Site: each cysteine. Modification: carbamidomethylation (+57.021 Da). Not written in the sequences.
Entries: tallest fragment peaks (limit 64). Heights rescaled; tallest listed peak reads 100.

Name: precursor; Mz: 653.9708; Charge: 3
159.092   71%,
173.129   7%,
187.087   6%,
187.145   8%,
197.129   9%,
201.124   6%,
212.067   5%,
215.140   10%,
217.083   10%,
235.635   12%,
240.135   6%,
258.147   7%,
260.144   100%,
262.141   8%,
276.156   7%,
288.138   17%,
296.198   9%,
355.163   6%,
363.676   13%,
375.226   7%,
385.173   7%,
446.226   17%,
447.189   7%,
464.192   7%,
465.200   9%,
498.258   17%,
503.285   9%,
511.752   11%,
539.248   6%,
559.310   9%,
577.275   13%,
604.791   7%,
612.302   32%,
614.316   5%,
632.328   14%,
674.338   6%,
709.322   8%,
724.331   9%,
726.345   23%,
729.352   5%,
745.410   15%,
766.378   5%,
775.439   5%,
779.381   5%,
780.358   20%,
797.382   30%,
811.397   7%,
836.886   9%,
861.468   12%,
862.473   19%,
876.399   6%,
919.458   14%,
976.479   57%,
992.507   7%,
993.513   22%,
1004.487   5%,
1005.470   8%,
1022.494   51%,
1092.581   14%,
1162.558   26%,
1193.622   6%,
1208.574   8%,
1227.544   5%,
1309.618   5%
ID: (carb)-MISEFTWPNHDLPSDK [80%]
Precursor neutral mass: 1958.891 Da
Fragment ions:
y2	262.141
y4	446.226
y5	559.310
y6	674.338
y7	811.397
y9	1022.494
y9^2	511.752
y10	1208.574
y10^2	604.791
y11	1309.618
y14^2	836.886
b2	288.138
y9-18	1004.487
y9-17	1005.470
a2	260.144
PNHD internal	464.192
SEFT internal	465.200
PNHDL internal	577.275
immonium W	159.092

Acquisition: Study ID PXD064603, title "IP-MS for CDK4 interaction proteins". Sampled organism(s): Homo sapiens. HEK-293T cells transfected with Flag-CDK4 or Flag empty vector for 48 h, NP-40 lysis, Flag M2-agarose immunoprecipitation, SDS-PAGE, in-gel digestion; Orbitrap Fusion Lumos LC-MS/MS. Sample details: strain: HEK-293T; material: cells; genotype: Flag empty vector; treatment: anti-Flag immunoprecipitation; time: 48 h after transfection; extract: Flag M2-agarose pull-down, SDS-PAGE. Proteins were digested with trypsin. Instrument: Orbitrap Fusion Lumos; fragmentation: HCD.